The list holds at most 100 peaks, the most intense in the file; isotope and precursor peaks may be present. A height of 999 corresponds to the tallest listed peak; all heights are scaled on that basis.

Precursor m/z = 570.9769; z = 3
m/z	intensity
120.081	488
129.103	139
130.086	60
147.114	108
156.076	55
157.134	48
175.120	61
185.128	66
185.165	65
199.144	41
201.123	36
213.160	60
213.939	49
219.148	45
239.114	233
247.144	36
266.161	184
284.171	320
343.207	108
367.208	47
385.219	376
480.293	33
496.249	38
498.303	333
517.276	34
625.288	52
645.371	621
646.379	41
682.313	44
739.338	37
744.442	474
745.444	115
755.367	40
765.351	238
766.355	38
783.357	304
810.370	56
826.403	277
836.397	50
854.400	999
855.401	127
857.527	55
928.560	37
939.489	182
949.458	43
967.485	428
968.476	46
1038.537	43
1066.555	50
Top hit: [Gln->pyro-Glu]-QLRDEGTAIVFITHK
Confidence in the match: confident
PTMs: cyclisation to pyroglutamate on the N-terminus | Formula: C77H123N21O23 | Calculated monoisotopic mass: 1709.9101 Da | Intensity explained: 92% | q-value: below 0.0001 | Source protein: ABC transporter ATP-binding protein (NMQ05_06235, A0ACD4B9D9) | Protein positions: 184-198 | Order not fixed by the main ion series: Q1-D4
Peak assignments: 120.081 -> imm(F), 129.103 -> y1-H2O, 130.086 -> y1-NH3, 147.114 -> y1, 157.134 -> int AI-CO, 185.128 -> int AI, 185.165 -> int IV-CO, 213.160 -> int IV, 219.148 -> int VF-CO, 239.114 -> int TH, 247.144 -> int VF, 266.161 -> y2-H2O, 284.171 -> y2, 367.208 -> y3-H2O, 385.219 -> y3, 480.293 -> y4-H2O, 496.249 -> b4, 498.303 -> y4, 625.288 -> b5, 645.371 -> y5, 646.379 -> y5 isotope, 682.313 -> b6, 744.442 -> y6, 745.444 -> y6 isotope, 755.367 -> a7, 765.351 -> b7-H2O, 766.355 -> b7-H2O isotope, 783.357 -> b7, 826.403 -> a8, 836.397 -> b8-H2O, 854.400 -> b8, 855.401 -> b8 isotope, 857.527 -> y7, 928.560 -> y8, 939.489 -> a9, 967.485 -> b9, 1066.555 -> b10

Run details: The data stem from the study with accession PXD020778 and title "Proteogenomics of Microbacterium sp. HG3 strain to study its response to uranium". Sample source (organism): Microbacterium sp. Sample details: strain: HG3. Digestion: trypsin. Spectrometer: Q Exactive HF.